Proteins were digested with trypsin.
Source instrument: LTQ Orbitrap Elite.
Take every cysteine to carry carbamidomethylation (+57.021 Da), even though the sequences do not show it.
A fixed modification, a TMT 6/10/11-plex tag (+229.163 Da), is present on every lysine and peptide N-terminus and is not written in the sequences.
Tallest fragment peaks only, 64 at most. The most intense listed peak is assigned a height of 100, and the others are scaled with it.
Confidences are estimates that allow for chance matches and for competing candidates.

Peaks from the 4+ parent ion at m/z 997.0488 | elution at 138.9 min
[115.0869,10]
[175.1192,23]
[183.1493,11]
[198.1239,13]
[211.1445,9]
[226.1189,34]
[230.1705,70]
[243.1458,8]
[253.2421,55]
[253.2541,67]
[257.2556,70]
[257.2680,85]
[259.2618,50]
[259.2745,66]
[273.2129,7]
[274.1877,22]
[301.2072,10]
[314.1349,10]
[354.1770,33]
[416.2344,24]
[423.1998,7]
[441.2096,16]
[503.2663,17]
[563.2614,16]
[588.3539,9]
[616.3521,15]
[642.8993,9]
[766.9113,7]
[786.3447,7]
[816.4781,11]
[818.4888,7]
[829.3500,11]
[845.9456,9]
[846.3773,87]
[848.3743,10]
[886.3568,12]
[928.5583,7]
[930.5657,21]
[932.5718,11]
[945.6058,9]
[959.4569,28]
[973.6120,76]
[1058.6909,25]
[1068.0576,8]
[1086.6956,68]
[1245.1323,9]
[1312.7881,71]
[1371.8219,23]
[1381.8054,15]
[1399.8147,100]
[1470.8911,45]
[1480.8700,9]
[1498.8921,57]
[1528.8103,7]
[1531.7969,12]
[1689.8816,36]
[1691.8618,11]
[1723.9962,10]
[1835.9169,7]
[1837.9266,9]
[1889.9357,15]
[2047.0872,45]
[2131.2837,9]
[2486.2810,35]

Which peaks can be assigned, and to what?
175.1192 y1, 183.1493 LP-CO internal, 198.1239 PQ-CO internal, 211.1445 LP internal, 226.1189 PQ internal, 230.1705 cleaved tag, 273.2129 a1, 274.1877 y2, 301.2072 b1, 314.1349 PES internal, 354.1770 PQQ internal, 416.2344 b2, 441.2096 PQQS internal, 503.2663 b3, 563.2614 y4, 588.3539 a4, 616.3521 b4, 829.3500 y7-NH3, 846.3773 y7, 959.4569 y8, 973.6120 b5, 1058.6909 a6, 1086.6956 b6, 1312.7881 b8, 1371.8219 a9, 1381.8054 b9-H2O, 1399.8147 b9, 1470.8911 a10, 1480.8700 b10-H2O, 1498.8921 b10, 1689.8816 y13, 1723.9962 b12, 2047.0872 y16

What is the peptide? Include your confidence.
ADSIKLPESVPQQSPLFSASQKLPGECEVR
Confidence: 99%
Runners-up: none found

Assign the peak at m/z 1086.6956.
That peak, m/z 1086.6956, is b6: the first 6 residues (ADSIKL), charge 1+.

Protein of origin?
Vitellogenin (MGAL_10B083961, A0A8B6F3S5), residues 2232 to 2261.

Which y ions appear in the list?
y1, y2, y4, y7, y8, y13 and y16.

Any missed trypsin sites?
Missed cleavages: 2; C-terminal to K5 and K22.